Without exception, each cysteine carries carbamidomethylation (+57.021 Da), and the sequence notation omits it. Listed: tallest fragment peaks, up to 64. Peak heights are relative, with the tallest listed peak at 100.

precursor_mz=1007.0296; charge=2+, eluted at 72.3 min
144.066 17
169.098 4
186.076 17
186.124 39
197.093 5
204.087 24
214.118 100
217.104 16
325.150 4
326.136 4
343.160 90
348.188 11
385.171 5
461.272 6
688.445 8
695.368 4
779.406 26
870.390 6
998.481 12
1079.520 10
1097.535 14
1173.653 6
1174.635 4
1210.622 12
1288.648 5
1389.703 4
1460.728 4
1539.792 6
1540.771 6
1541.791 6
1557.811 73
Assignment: NVEIPATDEQLDKVLSNK
Estimated confidence: 90%
Modified residues: none
Theoretical neutral mass: 2012.0426 Da
Mass error: +1.0 ppm
Share of listed intensity explained: 75%
Bonds covered: 8 of 17
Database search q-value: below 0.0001
Protein match: Glutamine synthetase (glnA, A0AAX1K149)
Species: Streptococcus mutans
Order not shown by the fragments: N1-V2, P5-A6, T7-D8, E9-D12, K13-V14, S16-K18
Fragment annotation:
b2: 214.118
b3: 343.160
y14: 1557.811
a2: 186.124
y14²⁺: 779.406
y3: 348.188
b10-H2O: 1079.520
y6: 688.445
y14-H2O: 1539.792
y4: 461.272
y10: 1173.653
y14-NH3: 1540.771
internal PATD: 385.171
b2-NH3: 197.093
b3-NH3: 326.136
internal PA: 169.098
b3-H2O: 325.150
y12²⁺: 695.368
y12: 1389.703

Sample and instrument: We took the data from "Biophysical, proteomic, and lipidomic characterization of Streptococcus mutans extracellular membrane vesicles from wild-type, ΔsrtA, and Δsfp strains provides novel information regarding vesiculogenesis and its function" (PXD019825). The sample analysed here came from Streptococcus mutans serotype C. Sample details: material: cytoplasmic membrane; medium: Terleckyj defined medium; genotype: srtA deletion. Digestion protease: trypsin. Instrument of acquisition: Q Exactive HF.